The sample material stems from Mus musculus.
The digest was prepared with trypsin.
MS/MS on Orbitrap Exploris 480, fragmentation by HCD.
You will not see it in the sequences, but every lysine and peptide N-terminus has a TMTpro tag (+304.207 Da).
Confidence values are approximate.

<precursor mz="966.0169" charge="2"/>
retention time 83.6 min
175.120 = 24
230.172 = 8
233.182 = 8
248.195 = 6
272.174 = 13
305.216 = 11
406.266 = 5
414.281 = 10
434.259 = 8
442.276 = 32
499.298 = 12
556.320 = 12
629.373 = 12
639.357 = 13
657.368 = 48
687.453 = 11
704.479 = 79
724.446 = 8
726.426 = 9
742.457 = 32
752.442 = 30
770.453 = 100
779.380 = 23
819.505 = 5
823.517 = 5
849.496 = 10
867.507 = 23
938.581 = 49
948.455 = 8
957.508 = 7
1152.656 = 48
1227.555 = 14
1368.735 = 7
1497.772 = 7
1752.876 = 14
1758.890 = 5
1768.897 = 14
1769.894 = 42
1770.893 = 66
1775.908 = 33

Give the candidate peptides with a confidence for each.
EETDWFDKPR (prob. 0.99)

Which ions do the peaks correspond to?
ion	m/z
y1	175.120
y2	272.174
whole tag	305.216
a1	406.266
b1	434.259
y3-NH3	687.453
y3	704.479
b4	779.380
y4	819.505
p-NH3^2+	957.508
y6	1152.656
b7	1227.555
y8	1368.735
y9	1497.772

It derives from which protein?
Protein bassoon (Bsn, O88737), residues 3588 to 3597 (shared; other genes: 1).

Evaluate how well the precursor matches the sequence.
Theoretical m/z 966.0114; mass error +5.7 ppm.